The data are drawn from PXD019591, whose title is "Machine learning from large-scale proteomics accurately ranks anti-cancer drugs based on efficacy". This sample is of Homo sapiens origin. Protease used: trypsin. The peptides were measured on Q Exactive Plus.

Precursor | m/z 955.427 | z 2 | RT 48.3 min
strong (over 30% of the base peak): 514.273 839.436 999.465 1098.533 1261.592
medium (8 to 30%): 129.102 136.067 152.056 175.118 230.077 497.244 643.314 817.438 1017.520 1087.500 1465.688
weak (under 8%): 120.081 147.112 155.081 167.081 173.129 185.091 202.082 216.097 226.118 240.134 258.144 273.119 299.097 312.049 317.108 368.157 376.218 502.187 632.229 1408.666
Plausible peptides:
#1 DNSQGFYVC[Carbamidomethyl]PVEPQNR | high, 99%
Modifications: carbamidomethylation on C9
Explained intensity: 81%
Bond coverage: 11 of 15
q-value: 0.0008
Neutral mass: 1908.839 Da
Specificity: one end was not made by the enzyme
Order not shown by the fragments: D1-N2, P10-V11, P13-N15
Marked peaks:
120.081,immonium F
175.118,y_1
202.082,a_2
216.097,SQ internal
226.118,PQ internal
230.077,b_2
273.119,SQG internal
299.097,b_3-H2O
317.108,b_3
368.157,GFY internal
497.244,y_4-NH3
502.187,b_5
514.273,y_4
632.229,b_6-NH3
643.314,y_5
839.436,y_7
999.465,y_8
1098.533,y_9
1261.592,y_10
1408.666,y_11
1465.688,y_12